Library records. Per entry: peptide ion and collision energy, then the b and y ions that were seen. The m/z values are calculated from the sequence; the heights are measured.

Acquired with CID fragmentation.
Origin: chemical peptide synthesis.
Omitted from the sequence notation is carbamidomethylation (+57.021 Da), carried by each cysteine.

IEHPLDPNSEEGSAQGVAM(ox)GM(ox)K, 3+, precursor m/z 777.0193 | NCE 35
BEGIN PEAKS
351.170, 0.140 = y3
380.193, 0.070 = b3
427.199, 0.080 = y8^2
458.730, 0.020 = b8^2
462.717, 0.080 = y9^2
498.205, 0.300 = y4
502.246, 0.020 = b9^2
506.234, 0.040 = y10^2
534.744, 0.040 = y11^2
566.767, 0.090 = b10^2
569.242, 0.660 = y5
590.330, 0.070 = b5
599.266, 0.060 = y12^2
631.288, 0.250 = b11^2
659.799, 0.100 = b12^2
663.787, 0.030 = y13^2
668.311, 0.190 = y6
703.315, 0.350 = b13^2
705.357, 0.280 = b6
707.303, 0.080 = y14^2
725.332, 1.000 = y7
738.834, 0.670 = b14^2
802.863, 0.710 = b15^2
812.851, 0.230 = y16^2
831.374, 0.190 = b16^2
853.391, 0.440 = y8
870.364, 0.050 = y17^2
880.908, 0.640 = b17^2
916.452, 0.390 = b8
924.428, 0.190 = y9
926.906, 0.030 = y18^2
975.433, 0.110 = y19^2
989.944, 0.360 = b19^2
1003.484, 0.020 = b9
1011.460, 0.090 = y10
1018.455, 0.080 = b20^2
1043.962, 0.020 = y20^2
1068.481, 0.160 = y11
1091.973, 0.270 = b21^2
1132.527, 0.090 = b10
1197.524, 0.050 = y12
1261.570, 0.100 = b11
1318.591, 0.040 = b12
1405.623, 0.020 = b13
1476.660, 0.030 = b14
END PEAKS

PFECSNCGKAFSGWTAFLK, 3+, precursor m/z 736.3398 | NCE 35
BEGIN PEAKS
245.128, 0.060 = b2
374.171, 0.050 = b3
407.265, 0.020 = y3
455.245, 0.010 = y8^2
478.302, 0.030 = y4
528.779, 0.010 = y9^2
534.202, 0.040 = b4
540.716, 0.020 = b9^2
576.234, 0.070 = b10^2
579.350, 0.050 = y5
621.234, 0.020 = b5
628.345, 0.040 = y11^2
649.768, 0.100 = b11^2
656.856, 0.060 = y12^2
693.284, 0.030 = b12^2
721.795, 0.170 = b13^2
765.429, 0.050 = y6
793.893, 0.060 = y14^2
814.835, 0.030 = b14^2
822.451, 0.110 = y7
837.409, 0.090 = y15^2
865.359, 0.030 = b15^2
895.307, 0.040 = b7
900.877, 0.040 = b16^2
909.483, 0.220 = y8
917.424, 0.360 = y16^2
952.329, 0.030 = b8
974.411, 0.100 = b17^2
981.945, 1.000 = y17^2
1030.953, 0.040 = b18^2
1055.480, 0.390 = y18^2
1056.551, 0.210 = y9
1080.424, 0.030 = b9
1127.588, 0.130 = y10
1255.683, 0.010 = y11
1312.705, 0.010 = y12
END PEAKS

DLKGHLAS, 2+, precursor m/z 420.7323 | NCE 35
BEGIN PEAKS
177.087, 0.070 = y2
229.118, 0.170 = b2
276.150, 0.020 = b5^2
290.171, 0.020 = y3
306.677, 0.090 = y6^2
332.692, 0.380 = b6^2
357.213, 0.050 = b3
363.219, 0.670 = y7^2
368.211, 1.000 = b7^2
414.235, 0.040 = b4
484.251, 0.080 = y5
551.294, 0.210 = b5
612.346, 0.170 = y6
664.378, 0.170 = b6
735.415, 0.020 = b7
END PEAKS

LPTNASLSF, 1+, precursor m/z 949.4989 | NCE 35
BEGIN PEAKS
312.192, 0.030 = b3
366.202, 0.151 = y3
426.235, 0.182 = b4
453.234, 0.167 = y4
497.272, 0.651 = b5
524.271, 0.015 = y5
584.304, 0.591 = b6
638.314, 0.076 = y6
697.388, 1.000 = b7
739.362, 0.182 = y7
784.420, 0.591 = b8
836.415, 0.364 = y8
END PEAKS

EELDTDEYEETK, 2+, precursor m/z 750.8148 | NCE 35
BEGIN PEAKS
248.160, 0.050 = y2
259.092, 0.240 = b2
372.177, 0.190 = b3
377.203, 0.120 = y3
457.193, 0.020 = y7^2
487.203, 0.190 = b4
506.246, 0.340 = y4
507.717, 0.020 = y8^2
565.230, 0.050 = y9^2
588.251, 0.170 = b5
621.772, 0.530 = y10^2
669.309, 0.480 = y5
686.294, 0.080 = y11^2
703.278, 0.200 = b6
798.352, 0.330 = y6
832.321, 0.190 = b7
913.379, 1.000 = y7
995.384, 0.170 = b8
1014.426, 0.900 = y8
1124.427, 0.150 = b9
1129.453, 0.970 = y9
1242.537, 0.560 = y10
1253.469, 0.030 = b10
1354.517, 0.040 = b11
END PEAKS